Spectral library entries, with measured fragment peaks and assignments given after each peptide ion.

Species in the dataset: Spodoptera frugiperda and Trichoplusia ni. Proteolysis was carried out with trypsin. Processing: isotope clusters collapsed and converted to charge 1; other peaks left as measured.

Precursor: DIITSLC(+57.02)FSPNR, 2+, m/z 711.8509
(110.071, 28.3);
(113.060, 12.4);
(120.081, 77.5) "imm F";
(129.102, 28.8);
(130.086, 14.5);
(131.070, 7.4);
(133.086, 20.3);
(136.076, 40.1);
(141.066, 13.4);
(143.118, 9.3);
(147.113, 23.4);
(159.091, 37.2);
(170.060, 7.8);
(172.071, 21.1);
(173.128, 7.3);
(175.119, 40.4) "y1+";
(187.144, 11.7);
(197.128, 7.8);
(198.087, 32.9);
(199.180, 24.8);
(201.123, 57.8) "a2+";
(203.118, 18.9);
(214.086, 100.0);
(215.139, 15.6);
(227.175, 10.8);
(229.118, 34.8) "b2+";
(231.113, 10.1);
(243.109, 10.5);
(249.159, 7.7);
(257.161, 7.9);
(258.145, 8.5);
(274.187, 9.5);
(290.149, 8.1);
(295.111, 39.6);
(310.174, 9.7);
(342.202, 8.3) "b3+";
(369.187, 9.6) "y3-NH3+";
(384.165, 8.1);
(386.213, 13.2) "y3+";
(443.179, 12.7);
(473.247, 13.6) "y4+";
(500.350, 17.1);
(523.262, 34.7);
(556.261, 14.4);
(615.383, 11.3);
(620.316, 11.7) "y5+";
(638.287, 13.3);
(669.341, 7.9);
(743.440, 19.1);
(751.372, 22.6);
(780.343, 26.3) "y6+";
(864.456, 21.3);
(890.512, 22.9);
(893.429, 13.5) "y7+";
(943.509, 26.3);
(980.460, 28.0) "y8+";
(987.530, 7.6);
(993.500, 21.8);
(1004.550, 29.7);
(1081.508, 39.5) "y9+";
(1129.585, 7.5);
(1179.580, 7.3);
(1194.594, 16.6) "y10+";
(1262.599, 9.3)
Certainty: high, 90%